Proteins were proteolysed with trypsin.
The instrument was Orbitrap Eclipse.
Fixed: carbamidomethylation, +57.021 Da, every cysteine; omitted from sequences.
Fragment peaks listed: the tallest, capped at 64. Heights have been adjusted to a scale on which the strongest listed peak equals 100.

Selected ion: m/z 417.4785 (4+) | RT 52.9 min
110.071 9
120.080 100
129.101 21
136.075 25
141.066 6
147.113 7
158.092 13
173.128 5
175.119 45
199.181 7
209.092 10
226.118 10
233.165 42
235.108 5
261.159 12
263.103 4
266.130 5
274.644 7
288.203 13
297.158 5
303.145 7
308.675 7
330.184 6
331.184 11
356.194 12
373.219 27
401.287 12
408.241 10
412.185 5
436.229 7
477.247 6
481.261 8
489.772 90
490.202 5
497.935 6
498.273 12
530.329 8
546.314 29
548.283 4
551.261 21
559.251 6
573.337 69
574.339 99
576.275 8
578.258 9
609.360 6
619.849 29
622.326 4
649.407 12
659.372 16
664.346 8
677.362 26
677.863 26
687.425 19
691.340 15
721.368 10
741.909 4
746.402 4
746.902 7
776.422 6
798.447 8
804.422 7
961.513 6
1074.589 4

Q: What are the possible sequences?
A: ANKDFLYREELLR
Reliability: confident

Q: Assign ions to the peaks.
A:
* 175.119 = y1
* 288.203 = y2
* 401.287 = y3
* 530.329 = y4
* 659.372 = y5
* 408.241 = y6++
* 489.772 = y7++
* 546.314 = y8++
* 619.849 = y9++
* 677.362 = y10++
* 576.275 = b5
* 746.902 = b12++
* 961.513 = y7-NH3
* 481.261 = y7-NH3++
* 1074.589 = y8-NH3
* 297.158 = b3-NH3
* 412.185 = b4-NH3
* 559.251 = b5-NH3
* 158.092 = a2
* 548.283 = a5
* 233.165 = internal-FL-CO
* 235.108 = internal-DF-CO
* 261.159 = internal-FL
* 263.103 = internal-DF
* 578.258 = internal-YREE
* 120.080 = F immonium
* 136.075 = Y immonium
* 677.863 = y10++ 13C

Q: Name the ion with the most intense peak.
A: m/z 120.080 = F immonium; the immonium ion of phenylalanine.

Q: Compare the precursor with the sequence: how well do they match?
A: Compared with the calculated m/z (417.4782), the error amounts to +0.6 ppm.

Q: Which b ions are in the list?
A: b5 and b12.

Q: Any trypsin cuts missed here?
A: After K3 and R8; 2 in total.